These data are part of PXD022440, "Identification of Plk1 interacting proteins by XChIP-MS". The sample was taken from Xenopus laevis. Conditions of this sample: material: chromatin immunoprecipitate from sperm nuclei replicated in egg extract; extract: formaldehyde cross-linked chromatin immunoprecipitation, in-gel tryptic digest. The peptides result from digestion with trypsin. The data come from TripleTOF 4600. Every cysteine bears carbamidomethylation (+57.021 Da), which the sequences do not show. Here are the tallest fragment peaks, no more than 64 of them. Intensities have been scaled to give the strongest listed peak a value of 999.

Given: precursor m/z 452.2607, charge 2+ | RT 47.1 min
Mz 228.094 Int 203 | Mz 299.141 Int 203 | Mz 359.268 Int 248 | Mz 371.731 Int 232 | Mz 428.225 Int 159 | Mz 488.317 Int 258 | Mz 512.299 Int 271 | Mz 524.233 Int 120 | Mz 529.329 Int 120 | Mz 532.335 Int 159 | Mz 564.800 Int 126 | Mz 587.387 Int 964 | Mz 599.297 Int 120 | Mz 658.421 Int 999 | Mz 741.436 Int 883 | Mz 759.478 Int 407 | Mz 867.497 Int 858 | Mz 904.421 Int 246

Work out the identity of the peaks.
y(3) +VLK = 359.268 | y(4) +E = 488.317 | y(5) +V = 587.387 | y(6) +A = 658.421 | y(7)-H2O = 741.436 | b(3)-H2O = 228.094

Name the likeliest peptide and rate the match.
GSTAVEVLK
Estimated confidence: 0.99
Alternatives: none close

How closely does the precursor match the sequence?
The calculated m/z is 452.2609, so the error is -0.5 ppm.

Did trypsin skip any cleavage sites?
Missed sites: 0.